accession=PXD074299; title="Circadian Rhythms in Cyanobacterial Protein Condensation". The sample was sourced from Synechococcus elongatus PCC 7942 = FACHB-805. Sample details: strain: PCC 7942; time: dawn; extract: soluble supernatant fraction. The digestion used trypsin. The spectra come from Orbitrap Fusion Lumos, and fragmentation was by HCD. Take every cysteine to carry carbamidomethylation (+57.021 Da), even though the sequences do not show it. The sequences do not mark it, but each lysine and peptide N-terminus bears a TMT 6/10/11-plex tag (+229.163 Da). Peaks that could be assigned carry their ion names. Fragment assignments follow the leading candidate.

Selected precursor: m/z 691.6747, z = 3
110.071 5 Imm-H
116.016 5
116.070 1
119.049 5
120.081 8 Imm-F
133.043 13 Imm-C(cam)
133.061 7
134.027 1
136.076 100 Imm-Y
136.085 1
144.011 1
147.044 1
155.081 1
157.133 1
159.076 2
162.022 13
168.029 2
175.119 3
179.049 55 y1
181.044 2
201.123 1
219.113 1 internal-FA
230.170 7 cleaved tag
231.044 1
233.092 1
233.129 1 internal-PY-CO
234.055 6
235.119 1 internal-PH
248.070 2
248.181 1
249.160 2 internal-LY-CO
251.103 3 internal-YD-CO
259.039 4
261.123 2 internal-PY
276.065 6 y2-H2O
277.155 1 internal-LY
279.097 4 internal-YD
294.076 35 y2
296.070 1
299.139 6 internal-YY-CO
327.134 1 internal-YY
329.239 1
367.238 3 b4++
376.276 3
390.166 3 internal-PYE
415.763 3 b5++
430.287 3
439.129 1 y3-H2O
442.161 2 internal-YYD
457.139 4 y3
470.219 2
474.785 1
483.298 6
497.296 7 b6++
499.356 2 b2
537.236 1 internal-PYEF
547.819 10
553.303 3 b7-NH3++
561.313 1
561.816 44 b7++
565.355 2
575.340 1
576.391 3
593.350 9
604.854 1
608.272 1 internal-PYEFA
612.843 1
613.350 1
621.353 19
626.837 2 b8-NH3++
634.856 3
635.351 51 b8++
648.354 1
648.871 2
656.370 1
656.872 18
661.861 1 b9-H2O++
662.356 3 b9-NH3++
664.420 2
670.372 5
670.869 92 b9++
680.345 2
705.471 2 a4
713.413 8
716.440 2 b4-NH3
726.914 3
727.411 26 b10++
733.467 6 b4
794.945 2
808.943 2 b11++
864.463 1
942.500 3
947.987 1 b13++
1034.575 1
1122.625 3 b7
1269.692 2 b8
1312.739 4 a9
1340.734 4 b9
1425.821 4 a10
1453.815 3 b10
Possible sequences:
1. LRPHPYEFALYYDC	99%
Modified residues: only the fixed ones
Elemental formula: C95[13C]4H138N21[15N]O25S
Monoisotopic mass: 2072.0029 Da
Error: -0.3 ppm
Share of listed intensity explained: 75%
Neutral mass: 2072.002 Da